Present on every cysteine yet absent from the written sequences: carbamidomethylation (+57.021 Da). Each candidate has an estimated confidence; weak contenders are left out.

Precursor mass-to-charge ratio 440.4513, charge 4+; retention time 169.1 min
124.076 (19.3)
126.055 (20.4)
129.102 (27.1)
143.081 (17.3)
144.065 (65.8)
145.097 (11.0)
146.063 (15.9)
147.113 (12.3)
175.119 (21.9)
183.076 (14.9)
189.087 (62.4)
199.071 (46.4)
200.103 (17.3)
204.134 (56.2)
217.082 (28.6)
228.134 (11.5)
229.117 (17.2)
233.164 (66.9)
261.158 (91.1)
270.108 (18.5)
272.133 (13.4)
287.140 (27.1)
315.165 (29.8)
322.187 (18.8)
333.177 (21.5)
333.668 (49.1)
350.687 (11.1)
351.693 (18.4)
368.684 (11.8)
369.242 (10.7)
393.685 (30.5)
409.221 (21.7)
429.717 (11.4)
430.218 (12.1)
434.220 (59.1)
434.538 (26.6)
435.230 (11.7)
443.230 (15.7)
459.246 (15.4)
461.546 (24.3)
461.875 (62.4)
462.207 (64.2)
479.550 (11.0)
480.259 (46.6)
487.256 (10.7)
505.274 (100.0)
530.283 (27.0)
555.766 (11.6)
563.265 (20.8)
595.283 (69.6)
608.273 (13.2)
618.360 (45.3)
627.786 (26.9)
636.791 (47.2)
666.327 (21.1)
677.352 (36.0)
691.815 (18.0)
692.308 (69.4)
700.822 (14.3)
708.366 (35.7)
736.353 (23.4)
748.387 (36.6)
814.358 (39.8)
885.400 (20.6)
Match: DTAAQET(fo)EHAFAHFR
Certainty: high, 85%
Alternatives: something else, very low, 15%
Modifications: formylation on T7; Formula: C76H107N23O26; Calculated monoisotopic mass: 1757.7758 Da; Precursor error: +0.2 ppm; Intensity explained: 27%; Backbone bonds with an ion: 10 of 14; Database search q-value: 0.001; Observed mass: 1757.776 Da
Fragment matches: y11-NH3++ at 692.308 | a2 at 189.087 | y10++ at 636.791 | b2-H2O at 199.071 | y6 at 748.387 | y5 at 677.352 | b2 at 217.082 | y4 at 530.283 | y10-H2O++ at 627.786 | y1 at 175.119 | y9-H2O++ at 563.265 | y2 at 322.187 | b3-H2O at 270.108 | y11-H2O++ at 691.815 | y7++ at 443.230 | y3 at 459.246 | y11++ at 700.822

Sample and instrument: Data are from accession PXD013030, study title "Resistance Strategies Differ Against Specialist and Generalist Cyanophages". Sample details: organism: Synechococcus; treatment: uninfected. Protein cleavage by trypsin. MS instrument: Q Exactive | fragmentation: HCD.